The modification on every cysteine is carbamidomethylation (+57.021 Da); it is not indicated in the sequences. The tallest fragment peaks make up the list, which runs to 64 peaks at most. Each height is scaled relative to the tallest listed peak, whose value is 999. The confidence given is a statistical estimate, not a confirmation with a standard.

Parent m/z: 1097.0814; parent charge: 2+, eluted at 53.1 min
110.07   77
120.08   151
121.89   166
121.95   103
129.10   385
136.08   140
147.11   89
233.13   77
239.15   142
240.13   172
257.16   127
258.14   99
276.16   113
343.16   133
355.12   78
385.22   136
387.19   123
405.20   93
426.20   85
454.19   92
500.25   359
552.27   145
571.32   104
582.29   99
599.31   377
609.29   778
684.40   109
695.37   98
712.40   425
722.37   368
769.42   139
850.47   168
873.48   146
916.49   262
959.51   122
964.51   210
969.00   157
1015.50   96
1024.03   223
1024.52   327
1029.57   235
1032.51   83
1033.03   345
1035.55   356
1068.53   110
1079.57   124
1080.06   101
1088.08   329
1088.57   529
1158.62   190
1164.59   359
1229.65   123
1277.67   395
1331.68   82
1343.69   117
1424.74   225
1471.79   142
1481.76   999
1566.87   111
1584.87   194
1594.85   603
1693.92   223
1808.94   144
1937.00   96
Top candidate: KQQDVLGFLEANKIGFEEK
Assignment confidence: firm, 99%
Elemental formula: C99H157N25O31; Calculated monoisotopic mass: 2192.1477 Da; Precursor mass error: +0.2 ppm; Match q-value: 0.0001; Measured neutral mass: 2192.148 Da; Residues the ladder does not order: none
Identified fragments:
120.08	Imm-F
129.10	y1-H2O
147.11	y1
239.15	b2-H2O
240.13	b2-NH3
257.16	b2
258.14	y2-H2O
276.16	y2
343.16	int QDV
385.22	b3
387.19	y3-H2O
405.20	y3
500.25	b4
552.27	y4
571.32	a5
582.29	b5-NH3
599.31	b5
609.29	y5
684.40	a6
695.37	b6-NH3
712.40	b6
722.37	y6
769.42	b7
850.47	y7
916.49	b8
959.51	b17 2+
964.51	y8
969.00	y17 2+
1024.03	b18 2+
1024.52	y18-NH3 2+
1029.57	b9
1033.03	y18 2+
1035.55	y9
1088.08	prec-H2O 2+
1088.57	prec-NH3 2+
1158.62	b10
1164.59	y10
1229.65	b11
1277.67	y11
1343.69	b12
1424.74	y12
1471.79	b13
1481.76	y13
1566.87	b14-H2O
1584.87	b14
1594.85	y14
1693.92	y15
1808.94	y16
1937.00	y17

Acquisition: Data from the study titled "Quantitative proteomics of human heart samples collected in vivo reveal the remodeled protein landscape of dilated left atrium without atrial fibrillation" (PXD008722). Material from Homo sapiens was analysed. Conditions of this sample: material: right atrium biopsy; clinical group: mitral valve regurgitation; fraction: 4. Protease: trypsin. How were the spectra acquired? On Q Exactive, using HCD.